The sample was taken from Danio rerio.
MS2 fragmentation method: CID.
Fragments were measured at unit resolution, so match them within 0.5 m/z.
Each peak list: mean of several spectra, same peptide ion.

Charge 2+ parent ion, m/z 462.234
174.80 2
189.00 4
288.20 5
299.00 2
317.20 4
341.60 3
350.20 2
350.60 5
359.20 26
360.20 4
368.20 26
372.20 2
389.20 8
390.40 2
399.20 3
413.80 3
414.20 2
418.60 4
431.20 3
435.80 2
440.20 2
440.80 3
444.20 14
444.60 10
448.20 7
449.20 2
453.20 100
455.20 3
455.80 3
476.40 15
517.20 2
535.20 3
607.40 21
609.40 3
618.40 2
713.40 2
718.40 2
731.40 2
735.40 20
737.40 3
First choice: STQMSTIR (very high)
Modifications: none
Order taken from the database: S1-T2, I7-R8
Interpreted peaks: y_2 +IR 288.20, y_3 +T 389.20, y_4 +S 476.40, y_5 +M 607.40, y_6 +Q 735.40, y_6(2+) 368.20, b_2 +ST 189.00, b_3 +Q 317.20, b_4 +M 448.20, b_5 +S 535.20, y_3-17 372.20, y_6-17 718.40, y_6-18(2+) 359.20, b_4-17 431.20, b_5-18 517.20, b_7-18 731.40, p-18(2+) 453.20, y_3+i 390.40, b_4+i 449.20